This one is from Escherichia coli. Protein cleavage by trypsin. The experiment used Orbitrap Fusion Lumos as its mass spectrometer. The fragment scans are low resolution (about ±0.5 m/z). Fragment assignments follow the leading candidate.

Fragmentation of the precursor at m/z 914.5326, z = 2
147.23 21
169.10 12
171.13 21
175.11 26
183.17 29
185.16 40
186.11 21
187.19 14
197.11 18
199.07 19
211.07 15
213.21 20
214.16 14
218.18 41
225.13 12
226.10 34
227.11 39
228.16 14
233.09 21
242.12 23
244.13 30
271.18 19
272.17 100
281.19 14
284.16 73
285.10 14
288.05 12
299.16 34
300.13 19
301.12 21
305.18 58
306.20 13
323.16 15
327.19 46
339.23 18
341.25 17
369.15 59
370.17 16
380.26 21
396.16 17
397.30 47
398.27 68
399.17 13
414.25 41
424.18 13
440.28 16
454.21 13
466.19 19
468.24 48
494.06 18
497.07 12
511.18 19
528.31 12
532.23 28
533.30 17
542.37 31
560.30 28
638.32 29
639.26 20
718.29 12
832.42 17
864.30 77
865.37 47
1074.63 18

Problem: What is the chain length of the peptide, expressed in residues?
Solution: Number of residues: 17.

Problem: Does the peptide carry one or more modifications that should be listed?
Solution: Modifications to report: none.

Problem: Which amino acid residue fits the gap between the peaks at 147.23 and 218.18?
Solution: Subtraction gives 70.95, which matches the residue mass of alanine (A) (71.04).

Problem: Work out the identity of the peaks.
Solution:
147.23 → y1 +K
218.18 → y2 +A
305.18 → y3 +S
468.24 → y4 +Y
638.32 → y6 +GL
864.30 → y8 +PE
1074.63 → y10 +PI
213.21 → b2 +VL
341.25 → b3 +K
398.27 → b4 +G
323.16 → b3-H2O
380.26 → b4-H2O
185.16 → a2
399.17 → b4 13C
865.37 → y8 13C

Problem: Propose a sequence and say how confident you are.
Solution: VLKGIDKPIPEGLYSAK (high, 99%)